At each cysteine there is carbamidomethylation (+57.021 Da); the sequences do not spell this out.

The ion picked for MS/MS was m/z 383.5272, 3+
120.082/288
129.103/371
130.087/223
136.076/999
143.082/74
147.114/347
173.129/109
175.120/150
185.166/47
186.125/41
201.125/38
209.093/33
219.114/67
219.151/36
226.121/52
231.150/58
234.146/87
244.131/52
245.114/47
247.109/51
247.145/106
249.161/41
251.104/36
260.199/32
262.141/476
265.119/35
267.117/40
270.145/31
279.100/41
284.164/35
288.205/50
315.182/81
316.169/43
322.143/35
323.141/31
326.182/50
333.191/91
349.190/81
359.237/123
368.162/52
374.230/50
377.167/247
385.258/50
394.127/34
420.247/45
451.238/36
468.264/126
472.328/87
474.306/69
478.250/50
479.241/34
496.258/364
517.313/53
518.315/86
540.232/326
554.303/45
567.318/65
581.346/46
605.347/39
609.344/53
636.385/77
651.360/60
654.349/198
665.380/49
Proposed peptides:
1. KGFYLYDDK: 99%
Chemical formula: C55H77N11O16
Calculated monoisotopic mass: 1147.5550 Da
Mass error: +4.2 ppm
Intensity explained: 64%
Backbone bonds with an ion: 7 of 8
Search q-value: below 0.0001
Precursor neutral mass: 1147.560 Da
Order not fixed by the main ion series: K1-G2
Identified fragments: [(120.082, "Imm-F"), (129.103, "y1-H2O+"), (130.087, "y1-NH3+"), (136.076, "Imm-Y"), (147.114, "y1+"), (186.125, "b2+"), (244.131, "y2-H2O+"), (245.114, "y2-NH3+"), (251.104, "internal-YD-CO"), (262.141, "y2+"), (279.100, "internal-YD"), (315.182, "b3-H2O+"), (316.169, "b3-NH3+"), (333.191, "b3+"), (368.162, "internal-GFY"), (377.167, "y3+"), (394.127, "internal-YDD"), (468.264, "a4+"), (478.250, "b4-H2O+"), (496.258, "b4+"), (540.232, "y4+"), (581.346, "a5+"), (609.344, "b5+")]

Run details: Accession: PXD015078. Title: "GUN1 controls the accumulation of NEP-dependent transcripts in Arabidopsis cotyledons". Sample source (organism): Arabidopsis thaliana. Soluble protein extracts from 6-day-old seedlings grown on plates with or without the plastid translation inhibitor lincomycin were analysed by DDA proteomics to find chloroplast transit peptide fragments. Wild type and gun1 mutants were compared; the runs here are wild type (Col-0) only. The sample: strain: Col-0; genotype: wild type; material: seedlings (cotyledons); treatment: lincomycin; time: 6 days after sowing; extract: soluble protein fraction. The proteins had been digested by trypsin. Instrument = Q Exactive.